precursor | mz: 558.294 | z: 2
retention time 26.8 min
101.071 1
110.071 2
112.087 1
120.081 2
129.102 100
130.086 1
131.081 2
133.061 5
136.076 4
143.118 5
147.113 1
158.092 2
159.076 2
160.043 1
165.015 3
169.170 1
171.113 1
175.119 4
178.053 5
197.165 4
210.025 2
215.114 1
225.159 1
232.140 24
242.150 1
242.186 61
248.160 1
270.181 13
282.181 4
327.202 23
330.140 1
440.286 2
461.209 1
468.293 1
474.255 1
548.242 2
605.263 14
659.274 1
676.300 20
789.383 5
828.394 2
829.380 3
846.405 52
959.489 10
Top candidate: [Carbamidomethyl]-VLGLAGSNDGR, probability 80%; else other, probability 20%
Fragment assignments: 112.087 = imm. R-NH3, 129.102 = a1+, 143.118 = internal-LG-CO, 158.092 = y1-NH3+, 171.113 = internal-LG, 175.119 = y1+, 215.114 = y2-NH3+, 232.140 = y2+, 242.150 = internal-GLA, 242.186 = a2+, 270.181 = b2+, 327.202 = b3+, 330.140 = y3-NH3+, 440.286 = b4+, 461.209 = y4+, 548.242 = y5+, 605.263 = y6+, 659.274 = y7-NH3+, 676.300 = y7+, 789.383 = y8+, 828.394 = y9-H2O+, 829.380 = y9-NH3+, 846.405 = y9+, 959.489 = y10+

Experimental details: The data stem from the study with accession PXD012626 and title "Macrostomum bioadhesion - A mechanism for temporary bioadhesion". Organism of origin: Macrostomum lignano. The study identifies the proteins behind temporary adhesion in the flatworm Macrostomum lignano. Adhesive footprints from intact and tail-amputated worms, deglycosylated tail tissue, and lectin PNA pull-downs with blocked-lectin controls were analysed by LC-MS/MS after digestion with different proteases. Conditions of this sample: strain: DV1; material: adhesive footprints. The protease here was trypsin. Setup: Q Exactive, HCD.